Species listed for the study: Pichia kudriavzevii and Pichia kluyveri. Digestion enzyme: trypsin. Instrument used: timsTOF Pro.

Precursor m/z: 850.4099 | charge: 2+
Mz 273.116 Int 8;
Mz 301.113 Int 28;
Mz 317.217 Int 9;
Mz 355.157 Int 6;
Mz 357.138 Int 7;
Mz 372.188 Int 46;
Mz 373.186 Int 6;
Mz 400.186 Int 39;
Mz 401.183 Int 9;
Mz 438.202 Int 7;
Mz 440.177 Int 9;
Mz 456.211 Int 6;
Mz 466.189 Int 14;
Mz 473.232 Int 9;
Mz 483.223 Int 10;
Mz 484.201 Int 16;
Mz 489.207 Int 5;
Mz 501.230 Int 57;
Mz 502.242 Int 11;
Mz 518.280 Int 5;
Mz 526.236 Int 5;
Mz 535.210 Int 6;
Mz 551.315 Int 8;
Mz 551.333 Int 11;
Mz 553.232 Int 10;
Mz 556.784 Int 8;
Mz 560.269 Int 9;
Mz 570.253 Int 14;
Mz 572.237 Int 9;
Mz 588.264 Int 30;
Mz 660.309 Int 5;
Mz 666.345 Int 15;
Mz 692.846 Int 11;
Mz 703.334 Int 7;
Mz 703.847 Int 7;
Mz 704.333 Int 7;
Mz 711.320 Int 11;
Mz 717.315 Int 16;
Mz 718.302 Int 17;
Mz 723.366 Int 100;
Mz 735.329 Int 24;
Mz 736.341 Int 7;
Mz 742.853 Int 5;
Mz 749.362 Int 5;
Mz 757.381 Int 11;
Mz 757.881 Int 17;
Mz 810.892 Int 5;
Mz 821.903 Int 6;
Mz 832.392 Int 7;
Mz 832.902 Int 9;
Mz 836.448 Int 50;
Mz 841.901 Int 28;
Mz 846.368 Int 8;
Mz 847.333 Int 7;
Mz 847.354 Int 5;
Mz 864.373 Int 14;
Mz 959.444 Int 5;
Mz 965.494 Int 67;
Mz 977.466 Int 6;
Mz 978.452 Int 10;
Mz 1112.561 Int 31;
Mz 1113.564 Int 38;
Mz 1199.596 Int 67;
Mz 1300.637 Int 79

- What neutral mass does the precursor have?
  Neutral mass: 1698.805 Da; formula: (m/z − 1.00728) × 2.

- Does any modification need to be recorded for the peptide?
  Nope.

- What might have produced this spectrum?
  GENVTSFEIGDYAGIK
Estimated confidence: 99%

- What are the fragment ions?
  273.116 a3, 301.113 b3, 317.217 y3, 372.188 a4, 400.186 b4, 473.232 a5, 483.223 b5-H2O, 484.201 b5-NH3, 501.230 b5, 551.315 y5, 556.784 y10++, 560.269 a6, 570.253 b6-H2O, 588.264 b6, 666.345 y6, 717.315 b7-H2O, 718.302 b7-NH3, 723.366 y7, 735.329 b7, 757.381 y14++, 757.881 y14++ M+1, 821.903 y15++, 836.448 y8, 841.901 precursor-NH3++, 846.368 b8-H2O, 847.354 b8-NH3, 864.373 b8, 959.444 b9-H2O, 965.494 y9, 977.466 b9, 1112.561 y10, 1113.564 y10 M+1, 1199.596 y11, 1300.637 y12